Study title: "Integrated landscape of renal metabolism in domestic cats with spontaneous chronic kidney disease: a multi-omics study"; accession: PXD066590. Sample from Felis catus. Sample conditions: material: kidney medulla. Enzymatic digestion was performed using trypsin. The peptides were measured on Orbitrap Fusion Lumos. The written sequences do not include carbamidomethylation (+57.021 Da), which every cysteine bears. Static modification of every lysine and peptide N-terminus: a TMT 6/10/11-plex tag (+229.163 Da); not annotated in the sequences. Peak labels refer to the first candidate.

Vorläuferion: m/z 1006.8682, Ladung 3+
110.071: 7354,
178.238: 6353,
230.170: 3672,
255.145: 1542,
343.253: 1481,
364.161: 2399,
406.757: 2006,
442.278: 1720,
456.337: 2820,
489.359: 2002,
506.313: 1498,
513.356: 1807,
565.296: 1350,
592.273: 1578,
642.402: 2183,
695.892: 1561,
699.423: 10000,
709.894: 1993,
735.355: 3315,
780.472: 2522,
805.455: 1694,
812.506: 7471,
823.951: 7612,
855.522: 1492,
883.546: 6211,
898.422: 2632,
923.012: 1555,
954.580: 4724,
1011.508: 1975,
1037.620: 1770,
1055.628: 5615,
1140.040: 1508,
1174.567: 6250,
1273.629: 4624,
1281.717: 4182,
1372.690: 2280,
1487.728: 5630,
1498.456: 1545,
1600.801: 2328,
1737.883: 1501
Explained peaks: y6 735.355; y7 898.422; y8 1011.508; y9 1174.567; y10 1273.629; y11 1372.690; y12 1487.728; y13 1600.801; y14 1737.883; b1 343.253; b2 456.337; b3 513.356; b4 642.402; b5 699.423; b6 812.506; b7 883.546; b8 954.580; b9 1055.628; b11 1281.717; b12 2+ 709.894; b14 2+ 823.951; b16 2+ 923.012; y2-NH3 255.145; b9-H2O 1037.620; int(PEH) 364.161; int(PEHID) 592.273; immonium H 110.071; cleaved tag 230.170
Peptide call: ILGEGIAATPEHIDVVYLYGYGWPR
Estimated confidence: confident
PTMs: only the fixed ones | Formula: C140[13C]4H213N32[15N]O38 | Matched intensity: 81% | Residues the ladder does not order: P10-E11, G20-R25